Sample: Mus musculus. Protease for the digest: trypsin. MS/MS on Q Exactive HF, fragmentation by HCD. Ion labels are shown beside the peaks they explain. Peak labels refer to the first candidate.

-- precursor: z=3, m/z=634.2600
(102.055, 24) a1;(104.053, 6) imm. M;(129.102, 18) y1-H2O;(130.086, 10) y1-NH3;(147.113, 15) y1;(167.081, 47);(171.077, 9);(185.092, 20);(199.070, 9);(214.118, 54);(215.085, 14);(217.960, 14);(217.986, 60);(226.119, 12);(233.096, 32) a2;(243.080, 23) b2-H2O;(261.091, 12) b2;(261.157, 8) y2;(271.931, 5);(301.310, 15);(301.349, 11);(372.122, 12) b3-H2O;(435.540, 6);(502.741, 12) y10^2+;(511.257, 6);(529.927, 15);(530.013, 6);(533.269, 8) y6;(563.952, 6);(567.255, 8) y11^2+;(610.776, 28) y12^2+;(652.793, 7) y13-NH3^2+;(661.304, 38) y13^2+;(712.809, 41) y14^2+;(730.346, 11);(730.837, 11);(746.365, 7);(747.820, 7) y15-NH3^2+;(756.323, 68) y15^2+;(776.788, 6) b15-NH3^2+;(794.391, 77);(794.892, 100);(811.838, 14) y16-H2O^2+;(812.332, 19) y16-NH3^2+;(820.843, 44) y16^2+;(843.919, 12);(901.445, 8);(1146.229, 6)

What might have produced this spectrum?
EMESCTSEAERDGSGANK, firm

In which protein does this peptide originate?
Proline dehydrogenase 1, mitochondrial (Prodh, Q9WU79), residues 158 to 175.

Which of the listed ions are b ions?
b2.

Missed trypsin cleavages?
1: after R11.